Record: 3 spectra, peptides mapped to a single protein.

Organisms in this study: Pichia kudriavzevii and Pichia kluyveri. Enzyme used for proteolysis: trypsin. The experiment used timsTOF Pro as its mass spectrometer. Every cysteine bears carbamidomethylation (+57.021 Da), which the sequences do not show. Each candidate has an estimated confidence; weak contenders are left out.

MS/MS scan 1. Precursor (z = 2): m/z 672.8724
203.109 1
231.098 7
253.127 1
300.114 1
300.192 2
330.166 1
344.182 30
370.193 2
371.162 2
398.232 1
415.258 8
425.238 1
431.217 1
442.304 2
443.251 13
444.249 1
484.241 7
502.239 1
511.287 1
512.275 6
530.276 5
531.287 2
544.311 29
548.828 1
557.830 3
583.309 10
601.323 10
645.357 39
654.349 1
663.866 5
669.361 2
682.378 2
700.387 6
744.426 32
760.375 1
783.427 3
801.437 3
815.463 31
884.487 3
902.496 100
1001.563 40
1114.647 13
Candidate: TELVSAVTPNVSK
Confidence in the match: 0.99
Interpreted peaks:
544.311	y5
645.357	y6
744.426	y7
815.463	y8
902.496	y9
1001.563	y10
1114.647	y11
557.830	y11++
231.098	b2
344.182	b3
443.251	b4
601.323	b6
700.387	b7
801.437	b8
884.487	y9-H2O
548.828	y11-H2O++
425.238	b4-H2O
512.275	b5-H2O
583.309	b6-H2O
682.378	b7-H2O
783.427	b8-H2O
415.258	a4
663.866	p-H2O++
300.192	LVS internal

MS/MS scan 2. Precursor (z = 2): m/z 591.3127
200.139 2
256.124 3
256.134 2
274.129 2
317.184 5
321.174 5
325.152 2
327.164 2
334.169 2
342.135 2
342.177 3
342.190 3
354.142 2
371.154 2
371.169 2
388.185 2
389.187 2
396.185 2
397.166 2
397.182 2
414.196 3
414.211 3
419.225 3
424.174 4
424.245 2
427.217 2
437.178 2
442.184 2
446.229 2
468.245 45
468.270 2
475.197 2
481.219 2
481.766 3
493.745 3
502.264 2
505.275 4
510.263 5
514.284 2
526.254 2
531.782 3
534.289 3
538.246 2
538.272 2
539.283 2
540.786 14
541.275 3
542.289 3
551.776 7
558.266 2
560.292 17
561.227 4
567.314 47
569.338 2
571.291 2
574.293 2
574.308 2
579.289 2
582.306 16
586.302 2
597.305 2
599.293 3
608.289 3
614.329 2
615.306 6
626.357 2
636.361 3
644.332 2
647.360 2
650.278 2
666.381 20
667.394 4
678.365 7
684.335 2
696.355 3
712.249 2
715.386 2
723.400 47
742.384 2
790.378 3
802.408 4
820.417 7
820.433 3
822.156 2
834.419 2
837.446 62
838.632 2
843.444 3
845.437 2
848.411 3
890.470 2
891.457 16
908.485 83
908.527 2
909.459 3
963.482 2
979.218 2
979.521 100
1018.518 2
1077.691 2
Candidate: TTAANGVVFSSK
Confidence in the match: 0.99
Interpreted peaks:
321.174	y3
468.245	y4
567.314	y5
666.381	y6
723.400	y7
837.446	y8
419.225	y8++
908.485	y9
979.521	y10
540.786	y11++
615.306	b7
820.417	y8-NH3
890.470	y9-H2O
891.457	y9-NH3
446.229	y9-NH3++
531.782	y11-H2O++
327.164	b4-H2O
442.184	b5-NH3
597.305	b7-H2O
696.355	b8-H2O
843.444	b9-H2O
582.306	p-H2O++
342.177	ANGV internal

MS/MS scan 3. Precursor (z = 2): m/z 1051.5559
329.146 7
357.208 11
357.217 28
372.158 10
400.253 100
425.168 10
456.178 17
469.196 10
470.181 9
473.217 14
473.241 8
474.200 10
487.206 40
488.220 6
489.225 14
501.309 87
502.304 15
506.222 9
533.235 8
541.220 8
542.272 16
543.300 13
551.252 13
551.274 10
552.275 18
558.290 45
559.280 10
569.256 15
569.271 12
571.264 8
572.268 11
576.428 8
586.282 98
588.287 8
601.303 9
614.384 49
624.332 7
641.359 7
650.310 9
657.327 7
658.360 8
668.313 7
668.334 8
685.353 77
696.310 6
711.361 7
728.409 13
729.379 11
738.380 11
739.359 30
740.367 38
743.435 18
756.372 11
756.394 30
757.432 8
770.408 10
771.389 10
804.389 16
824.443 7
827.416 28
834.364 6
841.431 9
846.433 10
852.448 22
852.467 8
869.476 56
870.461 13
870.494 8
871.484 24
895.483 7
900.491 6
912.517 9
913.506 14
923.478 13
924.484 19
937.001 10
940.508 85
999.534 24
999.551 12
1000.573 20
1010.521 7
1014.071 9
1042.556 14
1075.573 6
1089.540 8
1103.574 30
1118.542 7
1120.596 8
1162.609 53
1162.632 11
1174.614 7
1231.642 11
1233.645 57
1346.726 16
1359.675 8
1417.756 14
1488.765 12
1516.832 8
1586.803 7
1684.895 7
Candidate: VNDSGIVALAYQQELTPGVK
Confidence in the match: 0.99
Interpreted peaks:
400.253	y4
501.309	y5
614.384	y6
743.435	y7
871.484	y8
999.551	y9
1162.609	y10
1233.645	y11
1346.726	y12
1417.756	y13
1516.832	y14
329.146	b3
586.282	b6
685.353	b7
756.394	b8
869.476	b9
940.508	b10
1103.574	b11
1231.642	b12
1359.675	b13
456.178	b5-NH3
569.256	b6-NH3
668.334	b7-NH3
738.380	b8-H2O
739.359	b8-NH3
852.448	b9-NH3
923.478	b10-NH3
558.290	a6
912.517	a10
1075.573	a11
1042.556	p-H2O++

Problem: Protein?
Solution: Porin (DAPK24_021260, A0AAV5R4M3, Pichia kluyveri).

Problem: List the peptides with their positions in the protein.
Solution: TTAANGVVFSSK (32-43), TELVSAVTPNVSK (94-106), VNDSGIVALAYQQELTPGVK (236-255).

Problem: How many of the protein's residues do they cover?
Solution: Of 282 residues, they cover 45 (16%).